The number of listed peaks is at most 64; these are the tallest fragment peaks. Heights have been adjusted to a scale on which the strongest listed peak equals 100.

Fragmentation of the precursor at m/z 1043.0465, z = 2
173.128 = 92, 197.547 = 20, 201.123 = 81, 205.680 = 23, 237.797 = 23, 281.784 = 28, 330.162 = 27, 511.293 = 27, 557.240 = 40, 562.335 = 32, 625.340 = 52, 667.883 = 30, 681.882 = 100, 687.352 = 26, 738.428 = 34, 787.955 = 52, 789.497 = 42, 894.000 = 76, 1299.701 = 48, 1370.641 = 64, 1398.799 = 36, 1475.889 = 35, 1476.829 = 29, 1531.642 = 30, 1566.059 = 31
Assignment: TVMNGALVKPTHIIVETMM
Probability: 0.90
Elemental formula: C91H157N23O26S3; Theoretical neutral mass: 2084.0832 Da; Mass error: -2.3 ppm; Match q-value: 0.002; Source protein: Sodium- and chloride-dependent taurine transporter (SLC6A6, P31641); Position in protein: 602-620; Taxon: Homo sapiens; Precursor neutral mass: 2084.078 Da; Order not shown by the fragments: T1-V2, M3-L7, K9-H12, E16-M19
Peak assignments: 173.128 (a2); 201.123 (b2); 557.240 (b6-NH3); 562.335 (int(PTHII)); 625.340 (b12^2); 681.882 (b13^2); 687.352 (b7); 738.428 (b14^2); 787.955 (b15^2); 894.000 (b17-H2O^2); 1299.701 (y11)

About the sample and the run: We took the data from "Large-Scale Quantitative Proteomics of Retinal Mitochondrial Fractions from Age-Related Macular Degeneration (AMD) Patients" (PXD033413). This one is from Homo sapiens. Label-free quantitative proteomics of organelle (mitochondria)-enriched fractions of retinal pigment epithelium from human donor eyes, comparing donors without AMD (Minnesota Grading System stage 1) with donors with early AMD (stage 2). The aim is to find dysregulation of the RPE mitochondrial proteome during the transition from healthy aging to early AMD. Conditions of this sample: material: retinal pigment epithelium, organelle-enriched fraction; clinical group: early AMD (Minnesota Grading System stage 2). enzyme=trypsin. Instrument: Orbitrap Fusion Lumos.